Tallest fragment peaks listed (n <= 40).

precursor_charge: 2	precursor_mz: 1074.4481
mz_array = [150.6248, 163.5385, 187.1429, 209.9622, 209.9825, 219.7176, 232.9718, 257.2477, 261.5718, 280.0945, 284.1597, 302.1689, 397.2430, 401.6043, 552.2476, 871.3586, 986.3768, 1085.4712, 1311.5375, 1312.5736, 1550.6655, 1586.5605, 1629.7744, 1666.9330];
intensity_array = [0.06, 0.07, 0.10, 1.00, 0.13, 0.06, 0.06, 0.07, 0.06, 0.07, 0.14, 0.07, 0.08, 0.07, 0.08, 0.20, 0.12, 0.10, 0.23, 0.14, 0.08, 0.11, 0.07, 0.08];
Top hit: TLSIM[Oxidation]DC[Carbamidomethyl]PEVDGFDTC[Carbamidomethyl]SGK (90%)
Mods: oxidation on M5, carbamidomethylation on C7 and carbamidomethylation on C16 | Mass error: -1.9 ppm | Share of listed intensity explained: 35% | Organism: Dictyostelium discoideum | Measured neutral mass: 2146.882 Da
Ion assignments: {"552.2476": "y(5)", "871.3586": "y(8) +GFD", "986.3768": "y(9) +D", "1085.4712": "y(10) +V", "1311.5375": "y(12) +PE", "302.1689": "b(3) +TLS", "284.1597": "b(3)-18", "397.2430": "b(4)-18", "187.1429": "a(2)"}

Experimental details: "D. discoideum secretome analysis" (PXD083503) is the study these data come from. organism=Dictyostelium discoideum. Cells starved 6 h at 50 million cells/mL in phosphate buffer-sorbitol with CaCl2; supernatant cleared by successive centrifugations and 0.22 µm filtration; proteins identified by ESI-LC-MS/MS on a Q Exactive. The sample: material: culture supernatant (secretome); treatment: starvation; time: 6 h; medium: phosphate buffer-sorbitol with 100 µM CaCl2. Digestion protease: trypsin. The instrument used was Q Exactive.